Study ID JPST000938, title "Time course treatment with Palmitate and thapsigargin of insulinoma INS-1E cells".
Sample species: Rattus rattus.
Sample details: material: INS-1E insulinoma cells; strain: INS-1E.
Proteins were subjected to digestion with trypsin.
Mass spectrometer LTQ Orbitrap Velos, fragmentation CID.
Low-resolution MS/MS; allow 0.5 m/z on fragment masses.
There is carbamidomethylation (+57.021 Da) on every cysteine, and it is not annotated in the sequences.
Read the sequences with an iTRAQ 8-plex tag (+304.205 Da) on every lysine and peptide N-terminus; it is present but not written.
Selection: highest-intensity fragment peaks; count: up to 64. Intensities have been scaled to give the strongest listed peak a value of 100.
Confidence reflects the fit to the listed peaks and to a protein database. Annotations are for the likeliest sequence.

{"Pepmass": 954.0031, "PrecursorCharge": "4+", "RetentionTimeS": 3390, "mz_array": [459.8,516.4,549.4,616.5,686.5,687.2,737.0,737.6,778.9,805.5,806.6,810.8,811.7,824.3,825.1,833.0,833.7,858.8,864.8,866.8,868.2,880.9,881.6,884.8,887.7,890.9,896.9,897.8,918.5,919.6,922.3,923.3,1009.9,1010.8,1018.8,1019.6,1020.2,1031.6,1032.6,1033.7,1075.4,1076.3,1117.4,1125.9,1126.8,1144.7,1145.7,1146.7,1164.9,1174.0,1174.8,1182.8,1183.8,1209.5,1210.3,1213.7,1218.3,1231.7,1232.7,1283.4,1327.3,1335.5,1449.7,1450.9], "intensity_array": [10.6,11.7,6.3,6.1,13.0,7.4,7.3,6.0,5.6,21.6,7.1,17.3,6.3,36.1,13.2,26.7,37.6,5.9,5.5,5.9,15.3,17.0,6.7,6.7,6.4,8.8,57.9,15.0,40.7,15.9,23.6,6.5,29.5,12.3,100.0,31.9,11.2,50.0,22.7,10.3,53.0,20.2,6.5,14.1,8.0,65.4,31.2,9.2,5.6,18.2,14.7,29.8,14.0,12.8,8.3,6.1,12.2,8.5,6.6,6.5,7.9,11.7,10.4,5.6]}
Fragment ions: b5++ 459.8, b2 549.4, y9++ 686.5, y10++ 737.0, b4 805.5, b4 iso1 806.6, y11++ 810.8, b12++ 833.0, y4 833.7, y12++ 868.2, y21+++ 890.9, y13++ 896.9, b5 918.5, b5 iso1 919.6, y15++ 1018.8, b6 1031.6, b6 iso1 1032.6, y6 1033.7, y16++ 1075.4, y17++ 1125.9, b7 1144.7, b7 iso1 1145.7, y18++ 1182.8, b8-H2O 1213.7, y19++ 1218.3, b8 1231.7, b8 iso1 1232.7, y21++ 1335.5, b10 1449.7, b10 iso1 1450.9
Best candidate: EDQQLLLSM(ox)ANTLEDGDM(ox)TPQLAEIIKR [0.99]
PTMs: oxidation on M9 and oxidation on M18; Elemental formula: C148[13C]14H274N42[15N]2O56S2; Mass error: +0.9 ppm; Share of listed intensity explained: 64%; Bond coverage: 18 of 27; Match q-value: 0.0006; Measured neutral mass: 3811.983 Da; Residues whose order the peaks leave open: E1-D2, E14-D15, P20-L22, A23-E24, I25-R28